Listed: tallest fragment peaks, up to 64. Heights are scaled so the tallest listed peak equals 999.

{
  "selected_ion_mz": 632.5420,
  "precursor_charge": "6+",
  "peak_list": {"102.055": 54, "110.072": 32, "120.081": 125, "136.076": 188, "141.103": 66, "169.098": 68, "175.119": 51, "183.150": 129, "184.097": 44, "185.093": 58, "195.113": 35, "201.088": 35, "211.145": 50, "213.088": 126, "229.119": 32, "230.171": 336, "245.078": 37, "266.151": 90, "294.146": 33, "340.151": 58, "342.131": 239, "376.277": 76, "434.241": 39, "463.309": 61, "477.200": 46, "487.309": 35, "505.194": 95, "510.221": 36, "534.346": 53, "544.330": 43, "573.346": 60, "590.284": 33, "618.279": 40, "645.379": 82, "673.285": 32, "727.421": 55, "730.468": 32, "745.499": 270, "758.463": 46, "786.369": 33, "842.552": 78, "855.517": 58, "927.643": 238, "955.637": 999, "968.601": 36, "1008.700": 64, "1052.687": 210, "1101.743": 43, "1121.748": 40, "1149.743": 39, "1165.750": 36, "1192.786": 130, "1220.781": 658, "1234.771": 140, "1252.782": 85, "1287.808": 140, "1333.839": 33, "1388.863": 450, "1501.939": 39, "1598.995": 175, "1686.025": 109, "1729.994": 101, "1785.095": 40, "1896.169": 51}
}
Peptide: [TMT6plex]-ASK[TMT6plex]PLPPAPAPDEYLVSPITGEK[TMT6plex]IPASK[TMT6plex] (confidence 99%)
Mods: a TMT 6/10/11-plex tag on the N-terminus, a TMT 6/10/11-plex tag on K3, a TMT 6/10/11-plex tag on K23 and a TMT 6/10/11-plex tag on K28 | Elemental formula: C164[13C]16H293N35[15N]4O48 | Calculated monoisotopic mass: 3789.2103 Da | Precursor mass error: -0.5 ppm | Explained intensity: 84% | Source protein: Splicing factor 3A subunit 1 (SF3A1, Q15459) | Position in protein: 397-424 | Precursor neutral mass: 3789.208 Da | Residues whose order the peaks leave open: A1-K3, P9-A10, P11-E13, Y14-L15, I19-T20, G21-E22, K23-P25
Peaks accounted for: [(102.055, "immonium E"), (136.076, "immonium Y"), (141.103, "int(PA-CO)"), (169.098, "int(PA)"), (183.150, "int(PL-CO)"), (185.093, "int(SP)"), (195.113, "int(PP)"), (211.145, "int(PL)"), (213.088, "int(PD)"), (230.171, "whole tag"), (245.078, "int(DE)"), (266.151, "int(PPA)"), (342.131, "int(PDE)"), (376.277, "y1"), (434.241, "int(PPAPA)"), (463.309, "y2"), (487.309, "int(EK[TMT6plex])"), (505.194, "int(PDEY)"), (510.221, "int(PAPDE)"), (534.346, "y3"), (544.330, "int(GEK[TMT6plex])"), (618.279, "int(PDEYL)"), (645.379, "int(TGEK[TMT6plex])"), (673.285, "int(PAPDEY)"), (745.499, "b3"), (842.552, "b4"), (855.517, "int(PITGEK[TMT6plex])"), (927.643, "a5"), (955.637, "b5"), (1052.687, "b6"), (1101.743, "y6"), (1121.748, "a7"), (1149.743, "b7"), (1192.786, "a8"), (1220.781, "b8"), (1287.808, "y8"), (1388.863, "b10"), (1501.939, "y10"), (1598.995, "y11"), (1686.025, "y12"), (1729.994, "b13"), (1785.095, "y13")]

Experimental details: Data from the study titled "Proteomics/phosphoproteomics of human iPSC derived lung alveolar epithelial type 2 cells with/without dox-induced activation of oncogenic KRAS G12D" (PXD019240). Species of origin: Homo sapiens. Sample conditions: strain: iPSC line with NKX2-1 GFP and SFTPC tdTomato reporters; material: iPSC-derived alveolar epithelial type 2 cells; genotype: doxycycline-inducible KRAS G12D in AAVS1; extract: whole proteome; tmt mix: doxycycline vs vehicle. Digestion enzyme: trypsin. Spectra from Q Exactive HF-X. Fragments with a clear isotope pattern were recalculated as singly charged ions.